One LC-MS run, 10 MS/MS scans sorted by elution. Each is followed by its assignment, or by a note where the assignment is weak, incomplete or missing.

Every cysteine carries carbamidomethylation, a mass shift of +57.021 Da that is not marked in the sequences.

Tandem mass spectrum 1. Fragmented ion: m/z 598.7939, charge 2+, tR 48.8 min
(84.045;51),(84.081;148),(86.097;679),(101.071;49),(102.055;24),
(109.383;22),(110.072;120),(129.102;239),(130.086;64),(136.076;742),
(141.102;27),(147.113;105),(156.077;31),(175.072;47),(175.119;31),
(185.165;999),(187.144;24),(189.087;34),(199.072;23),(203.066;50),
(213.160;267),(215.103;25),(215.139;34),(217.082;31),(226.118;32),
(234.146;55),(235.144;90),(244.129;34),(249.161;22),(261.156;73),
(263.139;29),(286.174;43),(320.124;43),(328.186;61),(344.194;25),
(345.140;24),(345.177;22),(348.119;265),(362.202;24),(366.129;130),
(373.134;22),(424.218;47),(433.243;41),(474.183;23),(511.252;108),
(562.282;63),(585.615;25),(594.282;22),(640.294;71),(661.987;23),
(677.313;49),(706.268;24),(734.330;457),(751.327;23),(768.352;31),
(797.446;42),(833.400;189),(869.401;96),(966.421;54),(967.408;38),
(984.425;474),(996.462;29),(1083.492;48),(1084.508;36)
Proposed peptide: LVDTQESYNK
Est. probability: 0.99
Next best: none found
Theoretical neutral mass: 1195.5721 Da | Bonds covered: 9 of 9 | Taxon: Nematostella vectensis | Order not shown by the fragments: none
Fragment ions: 84.045: imm E-H2O; 84.081: imm K-NH3; 86.097: imm L/I; 101.071: imm Q; 102.055: imm E; 129.102: y1-H2O; 130.086: y1-NH3; 136.076: imm Y; 147.113: y1; 185.165: a2; 189.087: internal-DT-CO; 199.072: internal-DT-H2O; 213.160: b2; 215.103: internal-VD; 217.082: internal-DT; 244.129: y2-NH3; 261.156: y2; 328.186: b3; 345.140: internal-DTQ; 424.218: y3; 474.183: internal-DTQE; 511.252: y4; 640.294: y5; 751.327: y6-NH3; 768.352: y6; 869.401: y7; 966.421: y8-H2O; 967.408: y8-NH3; 984.425: y8; 1083.492: y9

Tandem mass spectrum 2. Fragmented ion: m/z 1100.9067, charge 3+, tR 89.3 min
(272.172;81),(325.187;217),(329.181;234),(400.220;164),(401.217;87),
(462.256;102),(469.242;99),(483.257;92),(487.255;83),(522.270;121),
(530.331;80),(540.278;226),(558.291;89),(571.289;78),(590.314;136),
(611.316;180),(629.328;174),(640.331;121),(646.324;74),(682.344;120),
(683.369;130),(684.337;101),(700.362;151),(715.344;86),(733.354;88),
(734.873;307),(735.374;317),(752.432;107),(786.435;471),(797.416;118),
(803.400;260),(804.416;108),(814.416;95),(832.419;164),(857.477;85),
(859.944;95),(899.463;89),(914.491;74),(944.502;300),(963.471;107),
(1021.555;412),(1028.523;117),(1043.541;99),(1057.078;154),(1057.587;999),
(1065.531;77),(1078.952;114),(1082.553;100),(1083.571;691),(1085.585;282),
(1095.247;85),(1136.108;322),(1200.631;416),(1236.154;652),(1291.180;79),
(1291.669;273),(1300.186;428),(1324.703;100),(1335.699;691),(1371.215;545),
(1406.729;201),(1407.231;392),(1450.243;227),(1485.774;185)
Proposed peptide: SLQASAAAQAETGAPLIIHPGRDESAPEEIIR selected as M+2
Est. probability: 0.99
Next best: none found
Theoretical neutral mass: 3297.6953 Da | Bonds covered: 18 of 31 | Taxon: Nematostella vectensis | Order not shown by the fragments: S1-Q3, P15-I17, P20-D23, S25-E28, E29-R32
Fragment ions: 329.181: b3; 400.220: b4; 469.242: b5-H2O; 487.255: b5; 522.270: y9++; 530.331: y4; 540.278: b6-H2O; 558.291: b6; 611.316: b7-H2O; 629.328: b7; 682.344: b8-H2O; 700.362: b8; 734.873: y13++; 735.374: y13++ iso1; 803.400: y14++; 859.944: y15++; 899.463: b10; 914.491: y8; 1021.555: y18++; 1043.541: y9; 1057.078: y19++; 1057.587: y19++ iso1; 1085.585: y20++; 1136.108: y21++; 1200.631: y22++; 1236.154: y23++; 1291.180: y24-H2O++; 1291.669: y24-NH3++; 1300.186: y24++; 1335.699: y25++; 1371.215: y26++; 1406.729: y27++; 1407.231: y27++ iso1; 1450.243: y28++; 1485.774: y29++

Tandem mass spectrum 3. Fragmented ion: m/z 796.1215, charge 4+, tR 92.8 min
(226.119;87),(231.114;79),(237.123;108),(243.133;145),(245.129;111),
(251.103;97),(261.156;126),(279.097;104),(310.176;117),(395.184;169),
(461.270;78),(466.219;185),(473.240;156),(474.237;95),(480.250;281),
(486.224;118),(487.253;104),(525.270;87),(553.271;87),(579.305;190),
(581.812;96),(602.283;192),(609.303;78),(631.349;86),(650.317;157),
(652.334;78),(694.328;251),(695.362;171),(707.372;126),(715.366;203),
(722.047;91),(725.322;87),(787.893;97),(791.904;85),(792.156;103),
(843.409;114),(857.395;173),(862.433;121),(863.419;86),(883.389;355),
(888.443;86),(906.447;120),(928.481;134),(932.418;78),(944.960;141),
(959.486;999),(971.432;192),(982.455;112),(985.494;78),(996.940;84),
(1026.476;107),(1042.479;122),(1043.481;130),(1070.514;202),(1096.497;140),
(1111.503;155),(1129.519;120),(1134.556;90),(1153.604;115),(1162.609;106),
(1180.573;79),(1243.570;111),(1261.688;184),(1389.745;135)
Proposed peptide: AWHAIDYNASYDAQKEETQPFIEYYK selected as M+1
Est. probability: 0.99
Next best: none found
Theoretical neutral mass: 3179.4512 Da | Bonds covered: 18 of 25 | Order not shown by the fragments: A1-H3, D12-Q14, K15-E16, T18-Q19, Y25-K26
Fragment ions: 226.119: internal-QP; 237.123: y3++; 243.133: internal-IE; 245.129: internal-PF; 251.103: internal-SY; 279.097: internal-DY; 310.176: y2; 395.184: b3; 466.219: b4; 473.240: y3; 474.237: internal-TQPF; 480.250: y7++; 486.224: b8++; 487.253: internal-PFIE; 579.305: b5; 602.283: y4; 650.317: y10-H2O++; 694.328: b6; 715.366: y5; 787.893: y12++; 843.409: y13-NH3++; 857.395: b7; 862.433: y6; 932.418: b16++; 944.960: y15++; 959.486: y7; 971.432: b8; 996.940: b17++; 1026.476: y16++; 1042.479: b9; 1043.481: b9 iso1; 1070.514: y8-NH3; 1096.497: y18-H2O++; 1111.503: b19++; 1129.519: b10

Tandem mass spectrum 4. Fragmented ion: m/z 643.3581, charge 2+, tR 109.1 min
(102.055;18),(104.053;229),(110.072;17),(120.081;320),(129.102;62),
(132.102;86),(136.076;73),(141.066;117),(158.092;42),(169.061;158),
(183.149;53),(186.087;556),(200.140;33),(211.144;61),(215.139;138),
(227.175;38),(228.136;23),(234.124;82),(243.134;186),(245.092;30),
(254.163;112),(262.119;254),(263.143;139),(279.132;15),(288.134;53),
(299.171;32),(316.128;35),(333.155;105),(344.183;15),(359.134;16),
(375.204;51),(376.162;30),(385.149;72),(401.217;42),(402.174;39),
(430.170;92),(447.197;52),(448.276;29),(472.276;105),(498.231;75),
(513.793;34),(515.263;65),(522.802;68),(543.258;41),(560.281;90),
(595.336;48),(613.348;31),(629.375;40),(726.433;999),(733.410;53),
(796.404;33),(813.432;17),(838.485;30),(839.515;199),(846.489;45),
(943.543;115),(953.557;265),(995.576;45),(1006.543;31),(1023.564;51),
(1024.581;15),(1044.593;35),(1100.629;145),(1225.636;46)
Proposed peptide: ANFNLPRPIML
Est. probability: 0.99
Next best: none found
Theoretical neutral mass: 1284.7013 Da | Bonds covered: 8 of 10 | Taxon: Nematostella vectensis | Order not shown by the fragments: A1-N2, P8-I9
Fragment ions: 104.053: imm M; 120.081: imm F; 132.102: y1; 158.092: a2; 169.061: b2-NH3; 183.149: internal-LP-CO; 186.087: b2; 200.140: internal-NL-CO; 211.144: internal-LP; 228.136: internal-NL; 234.124: internal-NF-CO; 254.163: internal-PR; 262.119: internal-NF; 263.143: y2; 316.128: b3-NH3; 333.155: b3; 375.204: internal-FNL; 376.162: internal-NFN; 430.170: b4-NH3; 447.197: b4; 543.258: b5-NH3; 560.281: b5; 595.336: internal-PRPIM; 629.375: y5; 726.433: y6; 796.404: b7-NH3; 813.432: b7; 839.515: y7; 953.557: y8; 995.576: a9; 1006.543: b9-NH3; 1023.564: b9; 1100.629: y9

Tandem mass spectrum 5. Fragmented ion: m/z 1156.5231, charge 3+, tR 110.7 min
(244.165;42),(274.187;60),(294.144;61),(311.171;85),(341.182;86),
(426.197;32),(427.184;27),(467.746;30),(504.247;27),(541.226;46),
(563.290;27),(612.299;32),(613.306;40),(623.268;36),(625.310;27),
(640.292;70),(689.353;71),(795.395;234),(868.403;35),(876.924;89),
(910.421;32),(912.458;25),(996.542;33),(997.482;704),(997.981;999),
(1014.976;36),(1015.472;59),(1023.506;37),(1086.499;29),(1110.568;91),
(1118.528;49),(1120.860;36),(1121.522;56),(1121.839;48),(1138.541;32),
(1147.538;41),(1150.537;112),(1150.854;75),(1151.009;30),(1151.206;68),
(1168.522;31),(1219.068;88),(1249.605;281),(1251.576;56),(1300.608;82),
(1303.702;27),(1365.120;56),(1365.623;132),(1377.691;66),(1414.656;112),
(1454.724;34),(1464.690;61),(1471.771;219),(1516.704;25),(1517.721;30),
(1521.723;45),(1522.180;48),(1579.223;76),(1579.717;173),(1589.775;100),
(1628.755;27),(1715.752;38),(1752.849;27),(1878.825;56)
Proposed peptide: NPVDDVVEYHGVDFEYPDKPELDSFSAEVR
Est. probability: 0.90
Next best: none found
Theoretical neutral mass: 3466.5841 Da | Bonds covered: 18 of 29 | Taxon: Nematostella vectensis | Order not shown by the fragments: N1-P2, G11-D13, F14-E15, P17-D18, P20-E21, S24-E28, V29-R30
Fragment ions: 274.187: y2; 294.144: b3-NH3; 311.171: b3; 341.182: internal-PDK; 426.197: b4; 427.184: internal-PVDD; 504.247: internal-YPDK; 541.226: b5; 612.299: a6; 623.268: b6-NH3; 625.310: y11++; 640.292: b6; 689.353: y12++; 795.395: y7; 868.403: b8; 876.924: y15++; 910.421: y8; 1014.976: y17++; 1015.472: y17++ iso1; 1023.506: y9; 1150.537: y20++; 1150.854: precursor-NH3+++; 1168.522: b10; 1219.068: y21++; 1249.605: y11; 1300.608: y22++; 1365.120: y23++; 1365.623: y23++ iso1; 1377.691: y12; 1414.656: y24++; 1579.223: y27++; 1579.717: y27++ iso1; 1589.775: y14; 1628.755: y28++; 1715.752: b15; 1752.849: y15; 1878.825: b16

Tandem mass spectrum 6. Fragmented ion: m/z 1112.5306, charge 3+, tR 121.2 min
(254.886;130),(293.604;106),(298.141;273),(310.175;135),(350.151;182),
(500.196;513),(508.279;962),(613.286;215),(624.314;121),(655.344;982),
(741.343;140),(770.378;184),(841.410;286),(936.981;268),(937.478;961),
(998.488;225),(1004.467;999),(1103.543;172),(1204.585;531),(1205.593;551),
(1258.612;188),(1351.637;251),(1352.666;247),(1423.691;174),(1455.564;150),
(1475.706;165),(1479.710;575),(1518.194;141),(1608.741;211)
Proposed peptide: SDPAEIQKEIM(+15.99)TN(+0.98)GPVEGAFTVYADFPTYK
Est. probability: 0.55
Next best: SDPAEIQKEIM(+15.99)TNGPVEGAFTVYADFPTYK selected as M+1 (confidence 0.35)
The 1 Da shift has two readings: isotope or deamidation.
Taxon: Nematostella vectensis
Fragment ions, taking the likeliest candidate: 298.141: internal-PAE; 310.175: y2; 500.196: b5; 508.279: y4; 613.286: b6; 655.344: y5; 741.343: b7; 770.378: y6; 841.410: y7; 998.488: b9; 1004.467: y8; 1103.543: y9; 1204.585: y10; 1205.593: y10 iso1; 1258.612: b11; 1351.637: y11; 1479.710: y13; 1608.741: y14

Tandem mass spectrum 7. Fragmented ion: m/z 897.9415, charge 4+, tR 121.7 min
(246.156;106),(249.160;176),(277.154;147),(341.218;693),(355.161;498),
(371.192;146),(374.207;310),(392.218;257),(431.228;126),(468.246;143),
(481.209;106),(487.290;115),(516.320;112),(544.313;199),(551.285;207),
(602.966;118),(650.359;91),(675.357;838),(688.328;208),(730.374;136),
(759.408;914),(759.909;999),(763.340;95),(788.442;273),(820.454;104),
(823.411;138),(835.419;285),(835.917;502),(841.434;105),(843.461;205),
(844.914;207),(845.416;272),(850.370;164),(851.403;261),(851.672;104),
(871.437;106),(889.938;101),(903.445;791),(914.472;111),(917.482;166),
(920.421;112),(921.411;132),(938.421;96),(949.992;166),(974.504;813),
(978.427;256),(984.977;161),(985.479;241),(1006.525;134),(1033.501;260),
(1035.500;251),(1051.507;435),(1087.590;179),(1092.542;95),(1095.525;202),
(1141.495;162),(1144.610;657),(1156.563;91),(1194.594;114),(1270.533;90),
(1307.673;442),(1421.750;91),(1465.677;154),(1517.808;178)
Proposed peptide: VGVDPGYYSIPQEITYPTADNLVSHGYFYPPK selected as M+1
Est. probability: 0.98
Next best: none found
Theoretical neutral mass: 3586.7297 Da | Bonds covered: 14 of 31 | Taxon: Nematostella vectensis | Order not shown by the fragments: V1-D4, G6-Y7, Y8-S9, P11-Q12, E13-I14, P17-N21, S24-H25, G26-Y29, P30-K32
Fragment ions: 341.218: y3; 355.161: internal-PQE; 371.192: b4; 468.246: b5; 481.209: internal-PGYY; 688.328: b7; 871.437: y7; 903.445: y16++; 920.421: b9-H2O; 938.421: b9; 984.977: y17++; 985.479: y17++ iso1; 1033.501: b10-H2O; 1035.500: y18++; 1051.507: b10; 1095.525: y9; 1156.563: y20++; 1194.594: y10; 1307.673: y11

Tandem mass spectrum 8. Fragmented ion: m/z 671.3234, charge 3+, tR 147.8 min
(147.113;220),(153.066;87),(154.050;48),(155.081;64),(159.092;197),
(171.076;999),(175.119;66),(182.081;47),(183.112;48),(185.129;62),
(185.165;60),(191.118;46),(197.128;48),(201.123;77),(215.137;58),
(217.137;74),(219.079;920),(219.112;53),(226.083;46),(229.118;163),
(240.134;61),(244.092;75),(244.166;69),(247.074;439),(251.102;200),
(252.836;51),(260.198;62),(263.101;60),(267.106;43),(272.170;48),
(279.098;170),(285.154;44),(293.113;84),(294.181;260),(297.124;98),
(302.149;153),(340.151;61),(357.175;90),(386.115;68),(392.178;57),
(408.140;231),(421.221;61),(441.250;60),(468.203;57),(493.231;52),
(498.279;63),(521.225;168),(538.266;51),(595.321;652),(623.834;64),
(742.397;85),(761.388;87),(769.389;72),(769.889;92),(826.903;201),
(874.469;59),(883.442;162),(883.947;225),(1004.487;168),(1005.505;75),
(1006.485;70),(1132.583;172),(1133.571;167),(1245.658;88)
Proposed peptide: DMIDYEIKDFFPGFFK
Est. probability: 0.99
Next best: none found
Theoretical neutral mass: 2010.9437 Da | Bonds covered: 11 of 15 | Taxon: Nematostella vectensis | Order not shown by the fragments: D1-M2, Y5-E6, D9-F10, P12-G13
Fragment ions: 147.113: y1; 155.081: internal-PG; 201.123: internal-ID-CO; 219.079: a2; 229.118: internal-ID; 247.074: b2; 251.102: internal-DY-CO; 263.101: internal-DF; 279.098: internal-DY; 293.113: internal-YE; 294.181: y2; 302.149: internal-FPG; 392.178: internal-IDY; 408.140: internal-DYE; 441.250: y3; 521.225: internal-IDYE; 538.266: internal-KDFF; 595.321: y5; 742.397: y6; 769.389: y12++; 769.889: y12++ iso1; 826.903: y13++; 883.442: y14++; 883.947: y14++ iso1; 1004.487: y8; 1006.485: precursor++; 1132.583: y9; 1245.658: y10

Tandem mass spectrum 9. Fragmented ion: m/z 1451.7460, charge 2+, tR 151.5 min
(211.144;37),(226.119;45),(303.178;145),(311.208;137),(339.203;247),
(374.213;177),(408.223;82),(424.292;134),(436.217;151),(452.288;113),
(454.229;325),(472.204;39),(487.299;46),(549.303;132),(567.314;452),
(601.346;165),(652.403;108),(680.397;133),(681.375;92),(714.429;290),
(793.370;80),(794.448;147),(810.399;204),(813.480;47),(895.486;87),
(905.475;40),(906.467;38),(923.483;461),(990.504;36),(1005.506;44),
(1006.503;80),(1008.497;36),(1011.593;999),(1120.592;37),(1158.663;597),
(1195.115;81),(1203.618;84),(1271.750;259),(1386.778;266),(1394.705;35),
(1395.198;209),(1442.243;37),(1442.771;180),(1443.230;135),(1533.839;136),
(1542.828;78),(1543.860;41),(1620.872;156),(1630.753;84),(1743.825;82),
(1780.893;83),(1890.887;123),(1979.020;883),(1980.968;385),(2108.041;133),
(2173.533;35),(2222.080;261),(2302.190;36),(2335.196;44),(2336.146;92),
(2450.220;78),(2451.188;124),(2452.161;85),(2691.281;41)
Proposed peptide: IPAGIDINEPTCSFDIFPTVLNLAGAR selected as M+1
Est. probability: 0.99
Next best: none found
Theoretical neutral mass: 2900.4742 Da | Bonds covered: 20 of 26 | Taxon: Nematostella vectensis | Order not shown by the fragments: A3-G4, P10-T11, P18-V20, G25-R27
Fragment ions: 211.144: b2; 226.119: internal-PAG; 303.178: y3; 311.208: a4; 339.203: b4; 374.213: y4; 424.292: a5; 452.288: b5; 454.229: internal-INEP; 472.204: internal-DINE; 487.299: y5; 549.303: b6-H2O; 567.314: b6; 601.346: y6; 652.403: a7; 680.397: b7; 714.429: y7; 794.448: b8; 895.486: a9; 905.475: b9-H2O; 906.467: b9-NH3; 923.483: b9; 1011.593: y10; 1158.663: y11; 1271.750: y12; 1386.778: y13; 1394.705: y26++; 1395.198: y26++ iso1; 1442.243: precursor-H2O++; 1533.839: y14; 1620.872: y15; 1630.753: b15; 1743.825: b16; 1780.893: y16; 1890.887: b17; 1979.020: y18; 2108.041: y19; 2222.080: y20; 2335.196: y21; 2450.220: y22

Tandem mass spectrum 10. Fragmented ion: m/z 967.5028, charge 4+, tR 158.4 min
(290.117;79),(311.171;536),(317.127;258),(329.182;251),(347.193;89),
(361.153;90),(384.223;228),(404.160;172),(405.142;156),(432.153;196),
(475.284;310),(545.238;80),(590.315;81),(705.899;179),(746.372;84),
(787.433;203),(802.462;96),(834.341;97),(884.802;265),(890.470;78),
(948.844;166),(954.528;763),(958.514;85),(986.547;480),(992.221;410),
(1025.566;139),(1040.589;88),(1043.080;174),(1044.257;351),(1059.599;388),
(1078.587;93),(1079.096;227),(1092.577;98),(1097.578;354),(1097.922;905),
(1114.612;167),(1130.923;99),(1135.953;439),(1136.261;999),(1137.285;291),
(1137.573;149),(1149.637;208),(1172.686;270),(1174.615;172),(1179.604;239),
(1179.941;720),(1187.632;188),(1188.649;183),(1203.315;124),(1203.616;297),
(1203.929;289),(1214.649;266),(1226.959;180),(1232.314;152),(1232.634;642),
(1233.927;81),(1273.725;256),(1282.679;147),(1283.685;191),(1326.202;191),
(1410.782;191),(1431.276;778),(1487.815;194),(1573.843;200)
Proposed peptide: AVSAMDCGVLPISHEAAAIGEIVYHTLGSIVLDKAEK selected as M+2
Est. probability: 0.99
Next best: none found
Theoretical neutral mass: 3863.9801 Da | Bonds covered: 21 of 36 | Taxon: Nematostella vectensis | Order not shown by the fragments: A1-V2, S3-A4, M5-D6, G8-V9, P11-I12, H14-E15, G20-V23, G28-I30, V31-L32, A35-K37
Fragment ions: 290.117: internal-SAM; 311.171: b4-H2O; 317.127: internal-CGV; 329.182: b4; 347.193: y3; 405.142: internal-SAMD; 432.153: internal-DCGV; 475.284: y4; 590.315: y5; 705.899: y13++; 787.433: y14++; 802.462: y7; 954.528: y27+++; 986.547: y18++; 992.221: y28+++; 1043.080: y19++; 1044.257: y30+++; 1059.599: y10; 1078.587: y20++; 1079.096: y20++ iso1; 1092.577: b32+++; 1097.578: y31+++; 1097.922: y31+++ iso1; 1130.923: b33+++; 1137.573: b23-H2O++; 1149.637: y22++; 1172.686: y11; 1179.604: y33+++; 1179.941: y33+++ iso1; 1232.314: y35+++; 1273.725: y12; 1282.679: y24++; 1326.202: y25++; 1410.782: y13; 1431.276: y27++; 1487.815: y28++; 1573.843: y14

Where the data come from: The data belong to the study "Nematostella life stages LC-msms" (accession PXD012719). The origin of the sample is Nematostella vectensis. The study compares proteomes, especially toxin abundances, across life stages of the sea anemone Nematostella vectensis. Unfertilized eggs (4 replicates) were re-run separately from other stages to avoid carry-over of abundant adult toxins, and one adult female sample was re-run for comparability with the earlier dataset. Enzymatic digestion was performed using trypsin. Spectra were recorded on Q Exactive using HCD fragmentation.